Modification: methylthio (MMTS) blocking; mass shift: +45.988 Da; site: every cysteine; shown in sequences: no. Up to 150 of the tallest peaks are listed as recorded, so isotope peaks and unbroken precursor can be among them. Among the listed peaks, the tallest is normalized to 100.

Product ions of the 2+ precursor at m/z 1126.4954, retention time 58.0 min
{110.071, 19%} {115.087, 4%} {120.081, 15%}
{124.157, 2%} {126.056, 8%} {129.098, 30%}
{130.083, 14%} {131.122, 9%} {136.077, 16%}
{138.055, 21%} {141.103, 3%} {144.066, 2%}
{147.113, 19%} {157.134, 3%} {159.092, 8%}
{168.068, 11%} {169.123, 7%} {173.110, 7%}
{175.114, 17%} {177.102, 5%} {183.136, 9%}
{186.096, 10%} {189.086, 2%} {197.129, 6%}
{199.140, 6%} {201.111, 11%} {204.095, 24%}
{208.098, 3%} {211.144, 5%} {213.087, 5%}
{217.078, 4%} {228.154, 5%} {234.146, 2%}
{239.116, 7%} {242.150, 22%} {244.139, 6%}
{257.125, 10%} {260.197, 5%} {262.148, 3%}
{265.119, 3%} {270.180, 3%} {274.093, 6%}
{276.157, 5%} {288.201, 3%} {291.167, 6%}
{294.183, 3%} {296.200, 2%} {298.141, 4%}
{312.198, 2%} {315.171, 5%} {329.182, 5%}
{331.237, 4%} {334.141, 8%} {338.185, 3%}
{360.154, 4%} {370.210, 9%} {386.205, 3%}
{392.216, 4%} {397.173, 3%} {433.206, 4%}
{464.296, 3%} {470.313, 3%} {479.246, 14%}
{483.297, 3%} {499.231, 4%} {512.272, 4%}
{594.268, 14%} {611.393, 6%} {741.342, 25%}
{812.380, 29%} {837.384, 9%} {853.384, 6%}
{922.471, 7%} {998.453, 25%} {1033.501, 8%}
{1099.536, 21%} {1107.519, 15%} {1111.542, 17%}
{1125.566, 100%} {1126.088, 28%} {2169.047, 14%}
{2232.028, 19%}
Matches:
- IQSGSCTTSTELWAFDSTSGK, high
Modified residues: only the fixed ones
Calculated monoisotopic mass: 2250.9773 Da
Cleavages seen: 12 of 20
Precursor neutral mass: 2250.976 Da
Specificity: one end was not made by the enzyme
Fragment matches: y8+ 812.38 | y7+ 741.34 | y9+ 998.45 | b2+ 242.15 | y1+ 147.11 | y10+ 1111.54 | immonium F 120.08 | y6+ 594.27 | y5+ 479.25 | int(AFD) 334.14 | immonium W 159.09 | y3+ 291.17 | b3+ 329.18 | y4+ 392.22 | int(QSGS) 360.15 | b4+ 386.21

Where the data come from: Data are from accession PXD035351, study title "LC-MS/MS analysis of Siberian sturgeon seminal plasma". The sample was taken from Acipenser baerii. Sample details: material: seminal plasma; treatment: LH-RH injection. The peptides result from digestion with trypsin. These spectra were measured on Orbitrap Exploris 480.